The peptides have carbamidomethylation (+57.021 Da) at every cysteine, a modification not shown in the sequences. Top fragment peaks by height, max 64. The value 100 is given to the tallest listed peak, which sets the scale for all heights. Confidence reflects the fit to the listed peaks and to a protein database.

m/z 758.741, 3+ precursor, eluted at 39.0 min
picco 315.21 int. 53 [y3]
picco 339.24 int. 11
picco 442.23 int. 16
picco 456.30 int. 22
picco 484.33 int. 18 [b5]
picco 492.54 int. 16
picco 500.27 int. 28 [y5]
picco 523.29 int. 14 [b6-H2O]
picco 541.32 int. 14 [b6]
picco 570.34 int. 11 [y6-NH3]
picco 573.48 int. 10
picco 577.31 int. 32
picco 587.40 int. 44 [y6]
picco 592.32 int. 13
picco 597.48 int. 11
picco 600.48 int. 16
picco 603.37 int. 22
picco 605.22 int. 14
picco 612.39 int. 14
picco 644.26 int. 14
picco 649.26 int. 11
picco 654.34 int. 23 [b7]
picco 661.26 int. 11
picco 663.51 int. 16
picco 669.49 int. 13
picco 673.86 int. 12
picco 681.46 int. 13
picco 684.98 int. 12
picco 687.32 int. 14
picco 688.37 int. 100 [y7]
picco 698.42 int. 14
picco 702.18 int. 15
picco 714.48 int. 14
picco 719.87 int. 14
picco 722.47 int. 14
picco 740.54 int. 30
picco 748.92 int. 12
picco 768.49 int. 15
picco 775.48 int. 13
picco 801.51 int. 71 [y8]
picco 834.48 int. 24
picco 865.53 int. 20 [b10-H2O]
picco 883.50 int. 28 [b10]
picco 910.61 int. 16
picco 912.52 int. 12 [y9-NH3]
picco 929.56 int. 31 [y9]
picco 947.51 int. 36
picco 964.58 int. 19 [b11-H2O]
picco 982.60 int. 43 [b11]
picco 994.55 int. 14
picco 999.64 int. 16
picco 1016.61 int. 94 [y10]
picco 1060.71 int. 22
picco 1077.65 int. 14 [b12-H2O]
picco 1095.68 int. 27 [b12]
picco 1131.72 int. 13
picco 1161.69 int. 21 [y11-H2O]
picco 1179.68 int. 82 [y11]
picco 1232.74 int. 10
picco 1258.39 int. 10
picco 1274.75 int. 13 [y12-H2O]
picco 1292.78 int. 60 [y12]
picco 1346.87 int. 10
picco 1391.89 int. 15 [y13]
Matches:
#1 GQQGIGISAAVLYSQLTSGQPAK	0.99
Modified residues: none
Formula: C99H164N28O33
Share of listed intensity explained: 58%
Cleavages seen: 13 of 22
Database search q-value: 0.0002
Precursor neutral mass: 2273.201 Da
Order taken from the database: G1-I5, S8-A10, G19-Q20, P21-K23

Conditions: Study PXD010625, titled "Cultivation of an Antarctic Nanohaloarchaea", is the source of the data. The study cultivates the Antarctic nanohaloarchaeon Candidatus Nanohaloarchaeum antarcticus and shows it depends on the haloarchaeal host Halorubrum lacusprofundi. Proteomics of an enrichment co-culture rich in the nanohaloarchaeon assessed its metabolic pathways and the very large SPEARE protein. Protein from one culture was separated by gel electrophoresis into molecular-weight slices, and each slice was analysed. Conditions of this sample: run type: fraction series; organism: Candidatus Nanohaloarchaeum antarcticus with Halorubrum lacusprofundi (enrichment co-culture); material: cells (whole cell protein extract); extract: SDS-PAGE gel slice, in-gel trypsin digest; fraction: gel slice 95-175 kDa. Proteolysis was carried out with trypsin. Note that the instrument was Orbitrap Fusion Lumos. MS2 resolution: low (0.5 m/z tolerance).